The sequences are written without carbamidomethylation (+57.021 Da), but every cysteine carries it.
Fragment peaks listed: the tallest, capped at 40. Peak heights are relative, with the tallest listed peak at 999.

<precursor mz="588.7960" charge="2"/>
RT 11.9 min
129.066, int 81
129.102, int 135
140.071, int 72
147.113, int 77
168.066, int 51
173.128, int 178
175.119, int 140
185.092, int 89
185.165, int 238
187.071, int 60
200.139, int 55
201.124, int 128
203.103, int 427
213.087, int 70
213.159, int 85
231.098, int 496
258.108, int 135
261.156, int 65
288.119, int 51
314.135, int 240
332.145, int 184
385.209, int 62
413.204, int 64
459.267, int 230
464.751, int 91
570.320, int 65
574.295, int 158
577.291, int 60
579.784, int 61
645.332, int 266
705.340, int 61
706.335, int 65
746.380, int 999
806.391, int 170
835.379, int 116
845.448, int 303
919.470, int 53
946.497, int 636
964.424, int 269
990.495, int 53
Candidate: TETVTADNGIR
Assignment confidence: 0.99
Formula: C47H81N15O20 | Explained intensity: 69% | Cleavages seen: 7 of 10 | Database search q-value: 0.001 | Measured neutral mass: 1175.577 Da | Order taken from the database: T1-E2, N8-I10
Explained peaks: y1 175.119, y4 459.267, y5 574.295, y6 645.332, y7 746.380, y8 845.448, y9 946.497, b2 231.098, b3 332.145, y9-H2O^2+ 464.751, b2-H2O 213.087, b3-H2O 314.135, b4-H2O 413.204, a2 203.103, internal TV-CO 173.128, internal AD 187.071, internal TV 201.124, internal TAD 288.119

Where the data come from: Proteins were subjected to digestion with trypsin. Which fragmentation method? HCD.